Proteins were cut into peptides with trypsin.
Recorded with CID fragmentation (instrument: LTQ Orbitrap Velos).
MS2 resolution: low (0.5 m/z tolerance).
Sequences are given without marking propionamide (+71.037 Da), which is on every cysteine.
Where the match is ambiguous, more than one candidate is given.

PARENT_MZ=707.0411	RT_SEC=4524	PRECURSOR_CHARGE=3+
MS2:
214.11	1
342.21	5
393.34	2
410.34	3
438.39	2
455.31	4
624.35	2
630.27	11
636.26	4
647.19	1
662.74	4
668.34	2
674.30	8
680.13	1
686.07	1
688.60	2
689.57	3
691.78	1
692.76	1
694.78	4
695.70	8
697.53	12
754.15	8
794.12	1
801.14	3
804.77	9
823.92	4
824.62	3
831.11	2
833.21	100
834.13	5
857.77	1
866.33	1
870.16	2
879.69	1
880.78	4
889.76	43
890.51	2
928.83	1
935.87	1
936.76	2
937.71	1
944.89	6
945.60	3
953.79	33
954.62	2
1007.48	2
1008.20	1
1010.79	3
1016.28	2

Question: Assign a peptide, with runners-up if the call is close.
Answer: VNQIGTITETLDAIEM[Oxidation]AKR
Est. probability: 0.99

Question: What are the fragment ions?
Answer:
| m/z | ion |
|---|---|
| 342.21 | b3 |
| 455.31 | b4 |
| 630.27 | y17-H2O³⁺ |
| 636.26 | y17³⁺ |
| 674.30 | y18³⁺ |
| 697.53 | y12²⁺ |
| 754.15 | y13²⁺ |
| 804.77 | y14²⁺ |
| 823.92 | y15-H2O²⁺ |
| 833.21 | y15²⁺ |
| 889.76 | y16²⁺ |
| 953.79 | y17²⁺ |
| 1010.79 | y18²⁺ |

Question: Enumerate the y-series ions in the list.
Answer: y12, y13, y14, y15, y16, y17 and y18.

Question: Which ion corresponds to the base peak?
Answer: That's y15²⁺ at m/z 833.21, in other words the last 15 residues (GTITETLDAIEMAKR), charge 2+.

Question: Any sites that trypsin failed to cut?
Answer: 1: after K18.

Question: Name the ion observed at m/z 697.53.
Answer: m/z 697.53 is assigned as y12²⁺, that is, the last 12 residues (TETLDAIEMAKR), charge 2+.